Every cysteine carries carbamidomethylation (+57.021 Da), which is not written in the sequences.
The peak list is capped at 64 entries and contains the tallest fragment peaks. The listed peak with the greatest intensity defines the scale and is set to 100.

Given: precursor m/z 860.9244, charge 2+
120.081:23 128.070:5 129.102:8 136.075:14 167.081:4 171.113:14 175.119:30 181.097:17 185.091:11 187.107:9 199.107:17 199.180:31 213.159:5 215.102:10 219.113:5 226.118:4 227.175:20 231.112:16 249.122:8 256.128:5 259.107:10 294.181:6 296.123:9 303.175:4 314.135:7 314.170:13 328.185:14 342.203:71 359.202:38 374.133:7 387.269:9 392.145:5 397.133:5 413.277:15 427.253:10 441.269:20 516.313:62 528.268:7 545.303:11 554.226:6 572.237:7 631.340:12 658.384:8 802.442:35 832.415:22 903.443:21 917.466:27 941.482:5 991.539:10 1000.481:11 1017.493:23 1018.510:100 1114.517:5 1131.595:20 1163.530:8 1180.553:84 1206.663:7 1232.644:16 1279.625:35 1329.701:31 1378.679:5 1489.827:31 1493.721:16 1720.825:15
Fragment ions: y10+ (1018.510), y3+ (359.202), y8+ (802.442), y13+ (1329.701), y1+ (175.119), y9+ (917.466), F immonium (120.081), y11+ (1131.595), y12+ (1232.644), precursor+ (1720.825), y5+ (545.303), b2-H2O+ (259.107), internal DPT-H2O (296.123), y6+ (658.384), a2+ (249.122), y5-NH3+ (528.268), internal DPT (314.135), b5-H2O+ (572.237), b3-H2O+ (374.133), b3+ (392.145)
Sequences that fit:
- EFDPTITDGSLSVPSR: 99%
PTMs: none
Molecular formula: C74H117N19O28
Intensity explained: 36%
Bonds covered: 10 of 15
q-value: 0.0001
Protein's organism: Rattus norvegicus

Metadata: The sample was prepared from Rattus norvegicus. Sample conditions: material: bone marrow mesenchymal stem cells (lysate); pull-down: anti-IPO7 antibody; extract: immunoprecipitate. Proteins were digested with trypsin. For these measurements the instrument was Q Exactive. Charge deconvolution was applied to those fragments whose charge was readable.